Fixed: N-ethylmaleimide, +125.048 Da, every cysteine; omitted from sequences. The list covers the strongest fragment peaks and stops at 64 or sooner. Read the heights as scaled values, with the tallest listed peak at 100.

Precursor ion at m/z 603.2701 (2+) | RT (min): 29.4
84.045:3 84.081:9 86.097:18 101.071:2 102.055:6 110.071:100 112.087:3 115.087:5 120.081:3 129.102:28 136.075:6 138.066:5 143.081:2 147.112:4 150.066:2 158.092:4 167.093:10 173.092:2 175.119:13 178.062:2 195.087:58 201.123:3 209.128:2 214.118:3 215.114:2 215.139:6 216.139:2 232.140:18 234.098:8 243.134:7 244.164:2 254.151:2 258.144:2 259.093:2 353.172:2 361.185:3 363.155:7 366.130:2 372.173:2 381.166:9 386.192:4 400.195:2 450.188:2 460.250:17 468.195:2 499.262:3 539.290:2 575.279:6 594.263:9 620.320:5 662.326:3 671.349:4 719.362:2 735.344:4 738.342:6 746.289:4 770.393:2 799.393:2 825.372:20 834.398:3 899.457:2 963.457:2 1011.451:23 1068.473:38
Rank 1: HGWSYDVEGR, 99%
Molecular formula: C53H72N16O17
Theoretical neutral mass: 1204.5261 Da
Mass error: -0.4 ppm
Cleavages seen: 9 of 9
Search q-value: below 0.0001
Precursor neutral mass: 1204.526 Da
Annotated peaks: 110.07 imm. H, 195.09 b2, 1068.47 y9, 1011.45 y8, 825.37 y7, 232.14 y2, 460.25 y4, 175.12 y1, 167.09 a2, 381.17 b3, 594.26 p-H2O²⁺, 363.16 b3-H2O, 738.34 y6, 102.06 imm. E, 136.08 imm. Y, 575.28 y5, 746.29 b6, 158.09 y1-NH3, 112.09 imm. R-NH3, 84.05 imm. E-H2O, 361.19 y3, 215.11 y2-NH3, 353.17 a3, 450.19 b4-H2O, 468.20 b4, 366.13 internal SYD

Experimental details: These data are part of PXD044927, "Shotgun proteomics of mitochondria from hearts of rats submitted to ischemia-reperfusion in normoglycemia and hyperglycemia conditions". The biological source of the sample is Rattus norvegicus. Recorded for this sample: material: cardiac mitochondria; treatment: ex vivo ischemia-reperfusion; medium: hyperglycemic Krebs-Henseleit buffer. The protease used was trypsin. Recorded on Q Exactive HF.